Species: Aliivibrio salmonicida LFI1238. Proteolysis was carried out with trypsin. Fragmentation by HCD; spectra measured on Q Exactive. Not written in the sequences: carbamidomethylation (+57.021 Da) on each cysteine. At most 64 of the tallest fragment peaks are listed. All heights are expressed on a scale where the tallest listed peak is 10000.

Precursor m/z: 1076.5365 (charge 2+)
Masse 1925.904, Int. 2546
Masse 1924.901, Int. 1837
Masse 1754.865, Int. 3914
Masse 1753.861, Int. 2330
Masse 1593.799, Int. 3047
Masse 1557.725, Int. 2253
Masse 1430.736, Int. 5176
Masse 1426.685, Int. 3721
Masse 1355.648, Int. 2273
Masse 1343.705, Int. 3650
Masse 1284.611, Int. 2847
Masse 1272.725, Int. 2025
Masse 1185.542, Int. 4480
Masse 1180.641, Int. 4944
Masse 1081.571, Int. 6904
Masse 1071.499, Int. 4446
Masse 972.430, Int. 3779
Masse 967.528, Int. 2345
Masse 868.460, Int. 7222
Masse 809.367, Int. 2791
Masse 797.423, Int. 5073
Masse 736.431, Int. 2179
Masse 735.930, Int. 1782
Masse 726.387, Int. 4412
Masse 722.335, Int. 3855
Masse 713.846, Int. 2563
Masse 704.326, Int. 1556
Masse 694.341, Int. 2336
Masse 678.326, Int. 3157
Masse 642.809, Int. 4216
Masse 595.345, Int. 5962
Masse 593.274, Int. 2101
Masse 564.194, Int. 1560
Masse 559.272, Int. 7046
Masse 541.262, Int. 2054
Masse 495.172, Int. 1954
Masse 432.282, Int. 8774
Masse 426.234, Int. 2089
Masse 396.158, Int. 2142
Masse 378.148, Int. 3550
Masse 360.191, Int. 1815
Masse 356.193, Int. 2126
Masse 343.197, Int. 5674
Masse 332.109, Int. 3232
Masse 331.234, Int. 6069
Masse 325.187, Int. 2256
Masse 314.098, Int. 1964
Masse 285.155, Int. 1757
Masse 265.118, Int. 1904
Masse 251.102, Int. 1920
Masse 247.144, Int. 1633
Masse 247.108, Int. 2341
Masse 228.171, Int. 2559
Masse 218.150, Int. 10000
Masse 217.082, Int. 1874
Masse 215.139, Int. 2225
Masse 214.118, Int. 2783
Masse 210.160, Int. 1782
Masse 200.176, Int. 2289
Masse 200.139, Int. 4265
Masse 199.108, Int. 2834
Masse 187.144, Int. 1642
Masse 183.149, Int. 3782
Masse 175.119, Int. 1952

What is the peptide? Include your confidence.
  KVDTDYSYVNVAAMYTLAK, probability 99%

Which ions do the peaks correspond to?
187.144: int. TL-CO
200.139: y2-H2O
200.176: a2
210.160: b2-H2O
214.118: int. VN
215.139: int. TL
217.082: int. DT
218.150: y2
228.171: b2
247.108: int. YT-H2O
251.102: int. YS
265.118: int. YT
285.155: int. NVA
314.098: int. DTD-H2O
325.187: b3-H2O
331.234: y3
332.109: int. DTD
343.197: b3
356.193: int. NVAA
378.148: int. MYT-H2O
396.158: int. MYT
426.234: b4-H2O
432.282: y4
495.172: int. DTDY
541.262: b5-H2O
559.272: b5
593.274: b10++
595.345: y5
642.809: b11++
678.326: b12++
694.341: a6
704.326: b6-H2O
713.846: b13++
722.335: b6
726.387: y6
797.423: y7
809.367: b7
868.460: y8
967.528: y9
972.430: b8
1071.499: b9
1081.571: y10
1180.641: y11
1185.542: b10
1284.611: b11
1343.705: y12
1355.648: b12
1426.685: b13
1430.736: y13
1557.725: b14
1593.799: y14
1924.901: y17
1925.904: y17 isotope